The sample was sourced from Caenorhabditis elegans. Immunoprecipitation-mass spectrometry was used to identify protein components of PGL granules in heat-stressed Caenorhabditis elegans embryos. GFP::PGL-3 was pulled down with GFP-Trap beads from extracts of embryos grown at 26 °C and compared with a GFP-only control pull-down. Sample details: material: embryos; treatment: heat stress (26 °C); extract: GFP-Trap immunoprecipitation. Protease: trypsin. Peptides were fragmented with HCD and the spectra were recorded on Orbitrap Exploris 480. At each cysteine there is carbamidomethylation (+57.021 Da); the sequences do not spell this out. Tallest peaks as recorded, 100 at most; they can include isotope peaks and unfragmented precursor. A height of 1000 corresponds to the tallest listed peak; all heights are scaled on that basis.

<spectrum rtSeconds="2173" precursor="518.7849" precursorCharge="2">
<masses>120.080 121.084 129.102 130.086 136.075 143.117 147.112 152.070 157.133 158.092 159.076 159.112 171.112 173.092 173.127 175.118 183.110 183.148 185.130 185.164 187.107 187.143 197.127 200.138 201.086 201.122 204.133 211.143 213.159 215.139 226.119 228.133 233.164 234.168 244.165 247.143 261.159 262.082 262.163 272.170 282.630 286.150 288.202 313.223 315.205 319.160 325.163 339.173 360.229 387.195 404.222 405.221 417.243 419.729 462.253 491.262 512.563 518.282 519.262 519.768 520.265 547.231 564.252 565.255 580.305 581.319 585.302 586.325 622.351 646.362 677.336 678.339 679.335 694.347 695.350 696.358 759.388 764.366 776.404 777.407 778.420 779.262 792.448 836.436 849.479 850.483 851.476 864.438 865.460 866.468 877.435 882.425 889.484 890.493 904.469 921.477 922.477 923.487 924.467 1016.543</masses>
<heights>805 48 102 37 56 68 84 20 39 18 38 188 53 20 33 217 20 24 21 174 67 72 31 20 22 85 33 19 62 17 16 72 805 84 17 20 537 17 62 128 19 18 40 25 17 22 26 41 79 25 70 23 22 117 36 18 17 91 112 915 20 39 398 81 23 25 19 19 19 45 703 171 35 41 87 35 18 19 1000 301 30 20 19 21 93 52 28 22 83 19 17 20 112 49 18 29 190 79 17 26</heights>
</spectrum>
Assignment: FLVICTQR, probability 99%
Precursor mass error: +1.6 ppm | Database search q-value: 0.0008 | From protein: Nuclear RNAi defective-3 protein (nrde-3, Q21691) | Neutral mass: 1035.555 Da | Residues the ladder does not order: T6-Q7
Annotation: 776.404 y6 | 120.080 Imm-F | 233.164 a2 | 677.336 y5 | 261.159 b2 | 564.252 y4 | 777.407 y6 iso1 | 175.118 y1 | 185.164 internal LV-28 | 678.339 y5 iso1 | 889.484 y7 | 234.168 a2 iso1 | 565.255 y4 iso1 | 360.229 b3 | 404.222 y3 | 213.159 internal LV | 262.163 b2 iso1 | 890.493 y7 iso1 | 121.084 Imm-F iso1 | 339.173 y5^2 | 547.231 y4-17 | 387.195 y3-17 | 405.221 y3 iso1 | 282.630 y4^2 | 158.092 y1-17 | 286.150 y2-17 | 262.082 internal CT